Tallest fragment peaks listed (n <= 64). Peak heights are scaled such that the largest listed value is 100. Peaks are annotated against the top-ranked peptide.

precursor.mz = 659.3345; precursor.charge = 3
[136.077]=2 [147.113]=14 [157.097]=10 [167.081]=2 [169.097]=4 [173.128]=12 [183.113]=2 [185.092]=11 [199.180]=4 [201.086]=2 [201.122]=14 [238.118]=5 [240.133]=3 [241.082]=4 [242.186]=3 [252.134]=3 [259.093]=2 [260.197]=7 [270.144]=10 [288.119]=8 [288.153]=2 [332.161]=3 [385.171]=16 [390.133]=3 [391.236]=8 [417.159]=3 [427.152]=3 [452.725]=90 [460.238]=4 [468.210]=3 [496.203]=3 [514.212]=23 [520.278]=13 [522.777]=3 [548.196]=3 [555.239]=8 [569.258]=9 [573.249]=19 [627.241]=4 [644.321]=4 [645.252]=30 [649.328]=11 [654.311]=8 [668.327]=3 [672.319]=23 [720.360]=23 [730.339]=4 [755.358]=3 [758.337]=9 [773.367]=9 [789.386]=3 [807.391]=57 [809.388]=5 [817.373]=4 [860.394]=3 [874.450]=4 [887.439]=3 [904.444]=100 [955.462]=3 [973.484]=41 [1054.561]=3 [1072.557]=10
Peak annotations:
- 147.113: y1
- 157.097: internal GV
- 167.081: internal PS-H2O
- 173.128: a2
- 183.113: b2-H2O
- 185.092: internal PS
- 201.086: internal AE
- 201.122: b2
- 241.082: internal EE-H2O
- 242.186: y2-H2O
- 252.134: y4-NH3^2
- 259.093: internal EE
- 260.197: y2
- 270.144: b3-H2O
- 288.119: internal SAE
- 288.153: b3
- 385.171: internal PSAE
- 390.133: internal EEM
- 391.236: y3
- 417.159: internal SAEE
- 452.725: y8^2
- 514.212: internal PSAEE
- 520.278: y4
- 645.252: internal PSAEEM
- 649.328: y5
- 720.360: y6
- 789.386: y7-H2O
- 807.391: y7
- 904.444: y8
- 955.462: b9-H2O
- 973.484: b9
- 1072.557: b10
Best candidate: LSSIKEEEGVPSAEEMIK, probability 0.99
Calculated monoisotopic mass: 1974.9820 Da
Error: -0.2 ppm
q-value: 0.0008
Observed mass: 1974.982 Da

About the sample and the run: Peptides were produced with trypsin as the protease. Mass spectrometer used: Q Exactive.